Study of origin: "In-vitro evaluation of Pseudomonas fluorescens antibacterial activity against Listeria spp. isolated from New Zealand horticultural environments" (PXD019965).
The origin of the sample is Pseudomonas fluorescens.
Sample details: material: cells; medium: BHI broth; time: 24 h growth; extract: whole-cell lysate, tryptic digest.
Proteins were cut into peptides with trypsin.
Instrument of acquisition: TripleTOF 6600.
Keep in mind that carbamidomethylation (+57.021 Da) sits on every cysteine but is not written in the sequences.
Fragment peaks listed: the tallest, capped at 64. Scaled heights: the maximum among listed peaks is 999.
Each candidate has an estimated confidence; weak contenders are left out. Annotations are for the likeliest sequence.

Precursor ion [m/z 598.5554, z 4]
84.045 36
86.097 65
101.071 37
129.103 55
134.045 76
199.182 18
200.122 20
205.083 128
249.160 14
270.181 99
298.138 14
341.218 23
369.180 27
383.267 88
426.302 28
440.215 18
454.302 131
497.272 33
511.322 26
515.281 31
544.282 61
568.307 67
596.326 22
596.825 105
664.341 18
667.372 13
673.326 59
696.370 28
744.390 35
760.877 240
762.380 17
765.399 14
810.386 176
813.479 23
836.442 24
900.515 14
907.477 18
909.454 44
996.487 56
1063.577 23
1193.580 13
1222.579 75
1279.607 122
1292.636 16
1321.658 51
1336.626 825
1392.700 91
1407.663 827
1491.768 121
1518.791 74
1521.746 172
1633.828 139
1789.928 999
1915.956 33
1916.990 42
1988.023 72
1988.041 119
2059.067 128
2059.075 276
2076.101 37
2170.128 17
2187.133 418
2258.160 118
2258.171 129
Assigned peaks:
b21: 2187.133
b22: 2258.171
y2: 205.083
b20: 2059.067
b14: 1491.768
b19: 1988.041
b11²⁺: 596.825
b13: 1392.700
y1: 134.045
y19²⁺: 996.487
b12: 1321.658
b18: 1916.990
immonium Q: 101.071
immonium E-H2O: 84.045
b5-H2O: 497.272
b5: 515.281
internal-PAEA: 369.180
b8: 813.479
b10: 1063.577
internal-PAEAA: 440.215
b21-NH3: 2170.128
internal-PAE: 298.138
b9: 900.515
Peptide candidates: {"AKVTDKAVSYEEAVKPAEAAQAD": 0.99}
Chemical formula: C103H167N27O38 | Matched intensity: 25% | Cleavages seen: 14 of 22 | Species: Pseudomonas fluorescens | Neutral mass: 2390.192 Da | Residues whose order the peaks leave open: A1-T4, K6-V8, K15-E18